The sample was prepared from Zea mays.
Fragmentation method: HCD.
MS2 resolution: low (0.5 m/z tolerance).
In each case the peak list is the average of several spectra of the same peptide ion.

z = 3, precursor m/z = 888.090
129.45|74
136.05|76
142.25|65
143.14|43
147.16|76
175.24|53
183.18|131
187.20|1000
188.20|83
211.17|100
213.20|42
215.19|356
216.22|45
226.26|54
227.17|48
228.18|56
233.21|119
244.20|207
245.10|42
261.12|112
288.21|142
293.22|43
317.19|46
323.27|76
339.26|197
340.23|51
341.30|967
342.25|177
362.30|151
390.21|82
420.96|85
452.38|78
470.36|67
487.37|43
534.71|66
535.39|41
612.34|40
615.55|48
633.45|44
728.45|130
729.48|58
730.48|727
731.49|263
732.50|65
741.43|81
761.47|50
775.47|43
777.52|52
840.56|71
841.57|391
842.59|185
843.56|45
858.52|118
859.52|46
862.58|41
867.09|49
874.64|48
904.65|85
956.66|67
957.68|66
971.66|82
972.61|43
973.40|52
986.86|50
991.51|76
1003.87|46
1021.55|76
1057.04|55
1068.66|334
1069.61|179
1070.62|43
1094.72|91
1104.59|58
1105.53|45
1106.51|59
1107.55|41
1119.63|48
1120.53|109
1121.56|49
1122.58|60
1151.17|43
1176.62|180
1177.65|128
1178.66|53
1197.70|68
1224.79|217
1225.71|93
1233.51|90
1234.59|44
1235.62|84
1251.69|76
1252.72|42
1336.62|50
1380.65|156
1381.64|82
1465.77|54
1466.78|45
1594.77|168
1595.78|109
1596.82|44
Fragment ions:
  147.16 y1
  244.20 y2
  341.30 y3
  470.36 y4
  633.45 y5
  730.48 y6
  858.52 y7
  971.66 y8
  1068.66 y9
  1197.70 y10
  1094.72 y18^2
  1151.17 y19^2
  1224.79 y20^2
  215.19 b2
  362.30 b3
  991.51 b8
  1106.51 b9
  1235.62 b10
  1336.62 b11
  1465.77 b12
  1594.77 b13
  226.26 y2-H2O
  323.27 y3-H2O
  452.38 y4-H2O
  840.56 y7-H2O
  841.57 y7-NH3
  187.20 a2
  136.05 Imm-Y
  731.49 y6 13C
  842.59 y7-NH3 13C
  859.52 y7 13C
  972.61 y8 13C
  1069.61 y9 13C
  1107.55 b9 13C
  1466.78 b12 13C
  1595.78 b13 13C
Peptide candidates:
#1 TIFLSEYHDETEEPLQPYEPPK (very high)
Theoretical neutral mass: 2661.2486 Da | Intensity explained: 59% | Cleavages seen: 17 of 21 | Order taken from the database: T1-I2, S5-H8